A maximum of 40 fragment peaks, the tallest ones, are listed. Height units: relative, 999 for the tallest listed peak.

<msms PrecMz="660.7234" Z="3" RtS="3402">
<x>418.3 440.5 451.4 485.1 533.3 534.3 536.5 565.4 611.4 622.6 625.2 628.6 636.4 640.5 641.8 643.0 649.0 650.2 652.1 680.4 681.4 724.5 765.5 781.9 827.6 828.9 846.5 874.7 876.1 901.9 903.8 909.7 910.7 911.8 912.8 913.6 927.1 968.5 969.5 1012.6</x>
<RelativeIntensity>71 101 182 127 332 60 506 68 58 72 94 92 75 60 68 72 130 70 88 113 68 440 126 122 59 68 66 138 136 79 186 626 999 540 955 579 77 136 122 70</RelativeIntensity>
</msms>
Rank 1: [+304.2071]-LDGFGDSTK[+304.2071]K[+304.2071] (firm)
Formula: C70[13C]21H149N15[15N]6O26 | Bond coverage: 5 of 9 | Protein match: Protein zwilch homolog (ZWILCH, Q9H900) | Protein positions: 309-318 | Organism: Homo sapiens | Observed mass: 1979.148 Da
Annotation: {"b1": 418.3, "y1": 451.4, "b2": 533.3, "b2 isotope": 534.3, "y4^2": 536.5, "y6^2": 622.6, "y8^2": 724.5, "b9^2": 765.5, "y9^2": 781.9, "b6": 909.7}

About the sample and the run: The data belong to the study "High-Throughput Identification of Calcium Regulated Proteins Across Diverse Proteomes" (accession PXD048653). Taxonomy: Homo sapiens. Conditions of this sample: strain: HEK293T; material: cell lysate, soluble fraction after heating; treatment: thermal gradient 42-62 °C (PISA); fraction: 2. The peptides come from proteins digested with trypsin. For these measurements the instrument was Orbitrap Eclipse and fragmentation was done by CID. Fragment masses are of low resolution, good to about 0.5 m/z.